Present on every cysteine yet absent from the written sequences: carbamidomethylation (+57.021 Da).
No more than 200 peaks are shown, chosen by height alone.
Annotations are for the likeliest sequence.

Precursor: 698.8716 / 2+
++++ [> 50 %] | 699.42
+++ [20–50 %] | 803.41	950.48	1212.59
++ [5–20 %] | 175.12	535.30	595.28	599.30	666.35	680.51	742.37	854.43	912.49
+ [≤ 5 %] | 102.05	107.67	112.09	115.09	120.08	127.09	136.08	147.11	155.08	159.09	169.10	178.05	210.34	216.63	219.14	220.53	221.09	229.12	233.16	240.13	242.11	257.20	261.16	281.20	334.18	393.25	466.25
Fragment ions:
175.12	y1 +R
666.35	y6
803.41	y7 +H
950.48	y8 +F
221.09	b2 +YG
334.18	b3 +L
233.16	int(IF-CO)
261.16	int(IF)
112.09	immonium R-NH3
120.08	immonium F
136.08	immonium Y
Matches:
#1 YGLIFHSSFIGR 99%
PTMs: none
Chemical formula: C67H97N17O16
Bond coverage: 6 of 11
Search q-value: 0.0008
Source protein: Nucleolar protein 56 (CHLRE_12g525200v5, A0A2K3D4E7)
Species: Chlamydomonas reinhardtii
Precursor neutral mass: 1395.729 Da
Stretches of unproven order: Y1-G2, S7-G11

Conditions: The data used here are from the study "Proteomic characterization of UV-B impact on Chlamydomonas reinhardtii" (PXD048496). The specimen is from Chlamydomonas reinhardtii. The sample: material: cells, membrane-enriched pellet; treatment: UV-B; time: 16 h; medium: High Salt Medium. Protein cleavage by trypsin. Spectra from Q Exactive HF.